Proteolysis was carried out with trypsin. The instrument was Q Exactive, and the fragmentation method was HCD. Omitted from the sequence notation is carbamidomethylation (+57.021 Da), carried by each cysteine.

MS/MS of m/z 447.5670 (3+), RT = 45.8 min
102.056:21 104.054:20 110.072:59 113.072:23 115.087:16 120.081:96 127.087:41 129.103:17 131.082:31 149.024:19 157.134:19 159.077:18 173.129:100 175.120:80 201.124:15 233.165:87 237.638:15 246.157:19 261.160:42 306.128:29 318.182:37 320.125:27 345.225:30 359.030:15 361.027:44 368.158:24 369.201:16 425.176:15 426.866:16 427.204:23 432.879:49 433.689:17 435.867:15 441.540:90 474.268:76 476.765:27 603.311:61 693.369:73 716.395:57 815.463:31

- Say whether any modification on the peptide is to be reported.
  No modification to report.

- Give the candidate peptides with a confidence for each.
  1. GTTEHVIEEVAR: almost certain, 99%

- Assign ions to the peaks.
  [(102.056, "imm(E)"), (110.072, "imm(H)"), (131.082, "a(2)"), (159.077, "b(2)"), (175.120, "y(1)"), (237.638, "y(4)++"), (246.157, "y(2)"), (345.225, "y(3)"), (368.158, "internal TEH"), (474.268, "y(4)"), (476.765, "y(8)++"), (603.311, "y(5)"), (716.395, "y(6)"), (815.463, "y(7)")]

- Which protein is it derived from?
  Thermosome subunit (H0S71_04300, A0A7J9S155), residues 371 to 382; it is shared, with other genes numbering 3.

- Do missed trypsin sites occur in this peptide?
  The peptide contains none.

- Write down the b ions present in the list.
  b2.

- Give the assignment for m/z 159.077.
  The identity of the m/z 159.077 peak is b(2): the first 2 residues (GT), charge 1+.